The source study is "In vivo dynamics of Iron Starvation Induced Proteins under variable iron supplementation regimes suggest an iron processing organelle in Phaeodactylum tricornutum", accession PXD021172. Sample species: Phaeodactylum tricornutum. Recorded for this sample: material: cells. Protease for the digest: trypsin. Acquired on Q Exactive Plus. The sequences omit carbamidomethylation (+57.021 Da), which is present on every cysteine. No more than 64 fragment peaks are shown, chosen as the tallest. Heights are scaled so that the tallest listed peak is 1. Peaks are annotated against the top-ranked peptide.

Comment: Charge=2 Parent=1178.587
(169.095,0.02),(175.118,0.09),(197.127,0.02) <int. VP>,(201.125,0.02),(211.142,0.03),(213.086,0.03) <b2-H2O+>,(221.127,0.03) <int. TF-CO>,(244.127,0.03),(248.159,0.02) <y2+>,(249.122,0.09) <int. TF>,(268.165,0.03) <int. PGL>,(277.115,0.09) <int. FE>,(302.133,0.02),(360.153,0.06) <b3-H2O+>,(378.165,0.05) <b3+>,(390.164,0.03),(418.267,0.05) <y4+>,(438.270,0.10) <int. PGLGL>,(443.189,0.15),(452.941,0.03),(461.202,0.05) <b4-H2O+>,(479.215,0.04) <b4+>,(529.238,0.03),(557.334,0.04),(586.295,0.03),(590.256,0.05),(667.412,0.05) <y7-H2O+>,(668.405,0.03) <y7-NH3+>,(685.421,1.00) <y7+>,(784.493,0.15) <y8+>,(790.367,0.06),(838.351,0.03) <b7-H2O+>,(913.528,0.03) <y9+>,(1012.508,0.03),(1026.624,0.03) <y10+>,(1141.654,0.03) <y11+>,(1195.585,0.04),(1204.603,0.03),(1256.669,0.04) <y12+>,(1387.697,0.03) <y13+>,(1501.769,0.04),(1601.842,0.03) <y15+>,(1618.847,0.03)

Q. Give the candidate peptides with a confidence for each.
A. ETFTFETLMDDLEVPGLGLTK
Probability: 0.99

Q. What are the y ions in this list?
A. y2, y4, y7, y8, y9, y10, y11, y12, y13 and y15.